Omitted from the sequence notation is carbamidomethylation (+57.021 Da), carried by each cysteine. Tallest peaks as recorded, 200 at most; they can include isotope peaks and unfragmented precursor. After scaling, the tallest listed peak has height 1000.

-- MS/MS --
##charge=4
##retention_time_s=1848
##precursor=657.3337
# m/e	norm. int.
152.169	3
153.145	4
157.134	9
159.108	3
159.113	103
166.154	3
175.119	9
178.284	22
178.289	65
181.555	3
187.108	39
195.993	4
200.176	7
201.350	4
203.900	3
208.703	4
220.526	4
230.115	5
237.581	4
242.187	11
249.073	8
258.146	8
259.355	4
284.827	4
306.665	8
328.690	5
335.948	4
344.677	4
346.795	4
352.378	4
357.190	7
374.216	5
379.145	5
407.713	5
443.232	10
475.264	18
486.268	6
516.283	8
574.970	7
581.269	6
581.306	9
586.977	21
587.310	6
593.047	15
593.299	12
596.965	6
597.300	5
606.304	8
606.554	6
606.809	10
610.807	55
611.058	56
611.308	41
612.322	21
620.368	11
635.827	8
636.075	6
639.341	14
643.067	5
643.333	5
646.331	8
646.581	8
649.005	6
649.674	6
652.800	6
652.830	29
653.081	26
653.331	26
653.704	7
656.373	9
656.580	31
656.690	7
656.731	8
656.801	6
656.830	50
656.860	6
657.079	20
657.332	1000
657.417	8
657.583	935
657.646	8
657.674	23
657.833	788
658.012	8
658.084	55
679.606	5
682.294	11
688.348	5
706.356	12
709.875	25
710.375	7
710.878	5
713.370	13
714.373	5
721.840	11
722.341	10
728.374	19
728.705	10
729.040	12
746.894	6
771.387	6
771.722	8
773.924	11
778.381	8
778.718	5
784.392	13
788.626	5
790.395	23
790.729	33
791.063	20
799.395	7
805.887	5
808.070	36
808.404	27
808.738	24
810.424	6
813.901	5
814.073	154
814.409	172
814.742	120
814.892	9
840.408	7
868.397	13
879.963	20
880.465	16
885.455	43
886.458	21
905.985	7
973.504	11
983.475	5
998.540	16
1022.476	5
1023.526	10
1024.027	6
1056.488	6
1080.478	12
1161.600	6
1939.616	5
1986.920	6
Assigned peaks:
- 175.119: y1 +R
- 374.216: y3 +QA
- 475.264: y4 +T
- 612.322: y5 +H
- 306.665: y5²⁺
- 713.370: y6 +T
- 357.190: y6²⁺
- 407.713: y7²⁺ +T
- 885.455: y8 +A
- 443.232: y8²⁺
- 998.540: y9 +I
- 1161.600: y10 +Y
- 581.306: y10²⁺
- 709.875: y13²⁺ +GSL
- 773.924: y14²⁺ +K
- 516.283: y14³⁺
- 879.963: y16²⁺ +PD
- 586.977: y16³⁺
- 649.005: y17³⁺ +W
- 1023.526: y18²⁺ +T
- 728.374: y19³⁺ +H
- 771.387: y20³⁺ +E
- 790.395: y21³⁺ +G
- 593.047: y21⁴⁺
- 814.073: y22³⁺ +A
- 610.807: y22⁴⁺
- 187.108: b2 +SV
- 258.146: b3 +A
- 581.269: b6 +GEH
- 868.397: b8 +TW
- 1080.478: b10 +PD
- 814.892: b15²⁺
- 805.887: b15-H2O²⁺
- 159.113: a2
- 840.408: a8
- 652.830: prec-H2O⁴⁺
- 653.081: prec-NH3⁴⁺
- 657.332: prec⁴⁺
- 230.115: internal TQ
- 587.310: y16³⁺+i
- 593.299: y21⁴⁺+i
- 611.058: y22⁴⁺+i
- 611.308: y22⁴⁺+2i
- 653.331: prec-NH3⁴⁺+i
- 657.583: prec⁴⁺+i
- 657.833: prec⁴⁺+2i
- 658.084: prec⁴⁺+3i
- 710.375: y13²⁺+i
- 710.878: y13²⁺+2i
- 714.373: y6+i
- 728.705: y19³⁺+i
- 729.040: y19³⁺+2i
- 771.722: y20³⁺+i
- 790.729: y21³⁺+i
- 791.063: y21³⁺+2i
- 814.409: y22³⁺+i
- 814.742: y22³⁺+2i
- 880.465: y16²⁺+i
- 886.458: y8+i
- 1024.027: y18²⁺+i
Leading candidate: SVAGEHTWPDKGSLYIATTHTQAR
Confidence: 99%
Other contenders: none
Molecular formula: C115H176N34O37 | Cleavages seen: 18 of 23 | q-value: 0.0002 | Protein match: HTH-type transcriptional regulator CysB (cysB, P0A9F5) | Position in protein: 82-105 | Species: Escherichia coli | Observed mass: 2625.306 Da | Order not shown by the fragments: S1-V2, P9-D10, G12-L14, Q22-A23

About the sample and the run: Sample source (organism): Escherichia coli. Sample conditions: fraction: peptide SEC fraction 8. The proteins had been digested by trypsin. Instrument = Orbitrap Fusion Lumos; fragmentation = HCD.